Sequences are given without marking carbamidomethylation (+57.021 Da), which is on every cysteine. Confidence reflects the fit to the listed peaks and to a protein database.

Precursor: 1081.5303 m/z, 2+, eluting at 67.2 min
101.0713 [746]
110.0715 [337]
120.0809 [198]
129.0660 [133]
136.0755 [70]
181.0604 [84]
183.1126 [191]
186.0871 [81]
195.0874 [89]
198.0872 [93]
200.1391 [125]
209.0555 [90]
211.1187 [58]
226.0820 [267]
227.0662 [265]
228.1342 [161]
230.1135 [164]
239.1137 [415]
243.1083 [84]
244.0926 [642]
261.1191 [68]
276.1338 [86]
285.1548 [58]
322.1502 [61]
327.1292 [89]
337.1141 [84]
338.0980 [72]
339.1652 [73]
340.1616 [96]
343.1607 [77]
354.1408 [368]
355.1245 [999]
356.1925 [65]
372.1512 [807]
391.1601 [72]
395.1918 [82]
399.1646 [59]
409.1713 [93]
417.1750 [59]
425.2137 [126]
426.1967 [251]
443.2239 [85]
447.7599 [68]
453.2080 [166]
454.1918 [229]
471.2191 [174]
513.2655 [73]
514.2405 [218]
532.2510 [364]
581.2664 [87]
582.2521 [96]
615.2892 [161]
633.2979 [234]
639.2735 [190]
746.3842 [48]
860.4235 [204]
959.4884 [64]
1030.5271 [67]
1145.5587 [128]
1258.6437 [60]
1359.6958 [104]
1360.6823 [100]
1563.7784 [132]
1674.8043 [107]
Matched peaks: a1+ = 101.0713 | Imm-H = 110.0715 | Imm-F = 120.0809 | internal QG = 186.0871 | internal QV-CO = 200.1391 | internal TH-CO = 211.1187 | b2-H2O+ = 226.0820 | b2-NH3+ = 227.0662 | internal QV = 228.1342 | internal TQ = 230.1135 | internal TH = 239.1137 | b2+ = 244.0926 | y2-H2O+ = 276.1338 | internal VQG = 285.1548 | internal THT-H2O = 322.1502 | internal THT = 340.1616 | internal DQV = 343.1607 | b3-H2O+ = 354.1408 | b3-NH3+ = 355.1245 | internal QVQ = 356.1925 | b3+ = 372.1512 | y3+ = 395.1918 | a4+ = 443.2239 | b4-H2O+ = 453.2080 | b4-NH3+ = 454.1918 | b4+ = 471.2191 | y4-H2O+ = 514.2405 | y4+ = 532.2510 | b5-H2O+ = 581.2664 | b5-NH3+ = 582.2521 | y5-H2O+ = 615.2892 | y5+ = 633.2979 | b6-NH3+ = 639.2735 | y6+ = 746.3842 | y7+ = 860.4235 | y8+ = 959.4884 | y9+ = 1030.5271 | y10+ = 1145.5587 | y11+ = 1258.6437 | y12+ = 1359.6958 | y14+ = 1563.7784 | y15-NH3+ = 1674.8043
Candidate sequences:
#1 QDQVQGFTLDAVNITHTQF | 0.99
PTMs: none | Theoretical neutral mass: 2161.0440 Da | Precursor error: +0.9 ppm | Explained intensity: 81% | Measured neutral mass: 2161.046 Da | Termini: one end was not made by the enzyme

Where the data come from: The sample originates from Synechococcus elongatus PCC 7942 = FACHB-805. Sample conditions: strain: PCC 7942; material: isolated thylakoid membranes; genotype: wild type; medium: BG11; treatment: growth light (40 µmol photons m-2 s-1); time: 14 days. Proteolytic enzyme: trypsin. Instrument for these spectra: Q Exactive.